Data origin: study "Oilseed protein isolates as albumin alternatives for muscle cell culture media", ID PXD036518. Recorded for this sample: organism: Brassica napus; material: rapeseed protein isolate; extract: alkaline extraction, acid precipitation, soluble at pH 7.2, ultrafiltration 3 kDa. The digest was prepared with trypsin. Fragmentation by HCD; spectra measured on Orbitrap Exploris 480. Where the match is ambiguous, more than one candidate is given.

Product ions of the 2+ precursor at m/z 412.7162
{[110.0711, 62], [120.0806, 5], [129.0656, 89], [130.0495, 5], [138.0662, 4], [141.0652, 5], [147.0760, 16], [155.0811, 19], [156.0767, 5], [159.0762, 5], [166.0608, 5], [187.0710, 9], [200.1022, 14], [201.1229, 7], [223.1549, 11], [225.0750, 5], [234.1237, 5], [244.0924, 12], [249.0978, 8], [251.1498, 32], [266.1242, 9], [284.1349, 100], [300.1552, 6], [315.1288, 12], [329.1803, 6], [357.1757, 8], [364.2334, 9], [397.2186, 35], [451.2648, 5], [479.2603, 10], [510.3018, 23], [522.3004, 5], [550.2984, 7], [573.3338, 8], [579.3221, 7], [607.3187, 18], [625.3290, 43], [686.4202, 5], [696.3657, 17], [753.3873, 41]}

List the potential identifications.
AGADILHQ (0.99)

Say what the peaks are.
110.07 is immonium H, 129.07 is b2+, 130.05 is y1-NH3+, 147.08 is y1+, 159.08 is internal AD-CO, 187.07 is internal AD, 200.10 is b3+, 223.15 is internal LH-CO, 244.09 is internal GAD, 251.15 is internal LH, 266.12 is y2-H2O+, 284.13 is y2+, 300.16 is internal ADI, 315.13 is b4+, 357.18 is internal GADI, 364.23 is internal ILH, 397.22 is y3+, 479.26 is internal DILH, 510.30 is y4+, 607.32 is y5-H2O+, 625.33 is y5+, 696.37 is y6+, 753.39 is y7+

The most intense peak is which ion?
The peak at m/z 284.1349 belongs to y2+, i.e. the last 2 residues (HQ), charge 1+.

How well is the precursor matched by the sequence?
Calc. m/z 412.7167, error -1.2 ppm.

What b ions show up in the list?
b2, b3 and b4.

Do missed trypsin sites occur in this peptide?
The peptide contains none.